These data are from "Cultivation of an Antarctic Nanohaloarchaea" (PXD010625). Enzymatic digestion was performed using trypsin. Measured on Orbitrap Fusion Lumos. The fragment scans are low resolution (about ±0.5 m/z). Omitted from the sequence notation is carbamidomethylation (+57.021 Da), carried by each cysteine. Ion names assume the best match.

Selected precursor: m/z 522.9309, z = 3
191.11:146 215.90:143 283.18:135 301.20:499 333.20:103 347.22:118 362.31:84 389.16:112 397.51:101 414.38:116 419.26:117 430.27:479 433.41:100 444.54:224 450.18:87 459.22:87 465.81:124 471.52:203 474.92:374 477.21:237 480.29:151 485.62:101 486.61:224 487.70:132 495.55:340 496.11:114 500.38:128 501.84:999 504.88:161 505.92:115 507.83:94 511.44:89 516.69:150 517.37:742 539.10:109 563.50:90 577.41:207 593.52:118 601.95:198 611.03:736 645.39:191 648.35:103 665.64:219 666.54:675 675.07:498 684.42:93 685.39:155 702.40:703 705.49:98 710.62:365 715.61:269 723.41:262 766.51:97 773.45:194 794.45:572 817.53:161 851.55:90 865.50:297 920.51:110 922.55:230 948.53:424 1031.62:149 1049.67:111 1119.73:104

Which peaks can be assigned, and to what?
191.11 [a2] | 283.18 [y3-H2O] | 301.20 [y3] | 333.20 [y7^2] | 347.22 [b3] | 414.38 [y4] | 474.92 [y10^2] | 480.29 [b10^2] | 539.10 [y11^2] | 577.41 [b12^2] | 611.03 [y13^2] | 648.35 [y7-NH3] | 675.07 [y14^2] | 710.62 [y15^2] | 773.45 [b8] | 794.45 [y8] | 851.55 [y9] | 948.53 [y10]

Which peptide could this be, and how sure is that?
M[+15.9949]AQGSKPGEGGHLPGK
ID confidence: 0.90
Could also be: none close